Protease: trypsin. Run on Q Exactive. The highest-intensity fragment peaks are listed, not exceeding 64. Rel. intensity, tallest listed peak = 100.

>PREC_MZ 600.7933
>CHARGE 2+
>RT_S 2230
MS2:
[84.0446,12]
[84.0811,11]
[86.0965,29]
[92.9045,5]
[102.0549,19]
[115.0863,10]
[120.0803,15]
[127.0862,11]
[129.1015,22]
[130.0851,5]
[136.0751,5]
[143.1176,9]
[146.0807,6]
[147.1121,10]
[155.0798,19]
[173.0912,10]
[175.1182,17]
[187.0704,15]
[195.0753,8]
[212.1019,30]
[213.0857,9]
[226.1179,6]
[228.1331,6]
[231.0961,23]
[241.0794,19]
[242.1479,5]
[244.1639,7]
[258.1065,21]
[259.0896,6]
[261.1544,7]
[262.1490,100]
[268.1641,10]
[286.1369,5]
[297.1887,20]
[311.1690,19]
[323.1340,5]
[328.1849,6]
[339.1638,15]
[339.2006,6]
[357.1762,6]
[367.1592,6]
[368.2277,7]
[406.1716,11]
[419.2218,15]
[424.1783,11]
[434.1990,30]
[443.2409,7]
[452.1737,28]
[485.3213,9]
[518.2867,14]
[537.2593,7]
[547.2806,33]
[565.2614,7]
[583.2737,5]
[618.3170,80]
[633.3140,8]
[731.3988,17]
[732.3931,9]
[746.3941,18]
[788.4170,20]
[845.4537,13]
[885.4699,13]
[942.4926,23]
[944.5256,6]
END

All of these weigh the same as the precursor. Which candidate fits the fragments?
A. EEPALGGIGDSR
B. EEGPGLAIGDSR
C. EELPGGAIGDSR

Option B.

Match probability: 0.99
Matched peaks:
262.1490  y2
618.3170  y6
547.2806  y5
434.1990  y4
212.1019  int. GPG
86.0965  L/I immonium
452.1737  b5-H2O
942.4926  y10
231.0961  a2
788.4170  y8
241.0794  b2-H2O
102.0549  a1
155.0798  int. GP
175.1182  y1
731.3988  y7
187.0704  int. EG
885.4699  y9
84.0446  E-H2O immonium
127.0862  int. GP-CO
268.1641  int. PGL
565.2614  b6-H2O
443.2409  y9 2+
339.2006  int. PGLA
259.0896  b2
357.1762  int. AIGD
583.2737  b6
242.1479  int. GLA
286.1369  int. IGD